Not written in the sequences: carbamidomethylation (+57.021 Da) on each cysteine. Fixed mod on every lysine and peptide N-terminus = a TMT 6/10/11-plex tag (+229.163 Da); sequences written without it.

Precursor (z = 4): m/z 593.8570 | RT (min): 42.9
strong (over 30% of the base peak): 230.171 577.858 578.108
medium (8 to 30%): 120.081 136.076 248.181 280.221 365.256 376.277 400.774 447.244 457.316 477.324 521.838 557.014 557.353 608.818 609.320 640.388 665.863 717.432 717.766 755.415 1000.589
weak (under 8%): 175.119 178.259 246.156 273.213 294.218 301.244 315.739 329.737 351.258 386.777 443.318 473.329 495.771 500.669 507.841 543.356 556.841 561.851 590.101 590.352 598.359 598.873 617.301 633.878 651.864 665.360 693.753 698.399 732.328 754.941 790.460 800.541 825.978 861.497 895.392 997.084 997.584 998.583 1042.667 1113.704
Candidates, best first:
1. KAAALEAM[Oxidation]KDYTK, very strong
PTMs: oxidation on M8
Chemical formula: C95[13C]16H186N20[15N]4O29S
Theoretical neutral mass: 2371.3956 Da
Precursor error: +1.4 ppm
Intensity explained: 54%
Backbone bonds with an ion: 12 of 12
Precursor neutral mass: 2371.399 Da
Fragment ions: imm Y 136.076, cleaved tag 230.171, b1(2+) 294.218, b2(2+) 329.737, b3(2+) 365.256, y1 376.277, b4(2+) 400.774, b5(2+) 457.316, y2 477.324, b6(2+) 521.838, y5(2+) 556.841, b7(2+) 557.353, parent-CH4SO(4+) 577.858, parent-CH4SO(4+) 13C 578.108, y3 640.388, y4 755.415, b4 800.541, b6 1042.667, b7 1113.704

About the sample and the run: Species sampled: Cricetulus griseus. Recorded for this sample: tmt channels: CHO-K1-IgG cells, CHL-YN-IgG cells, lung tissue (triplicates); fraction: 24. The protease used was trypsin. Note that the data were acquired on Orbitrap Fusion Lumos with HCD fragmentation.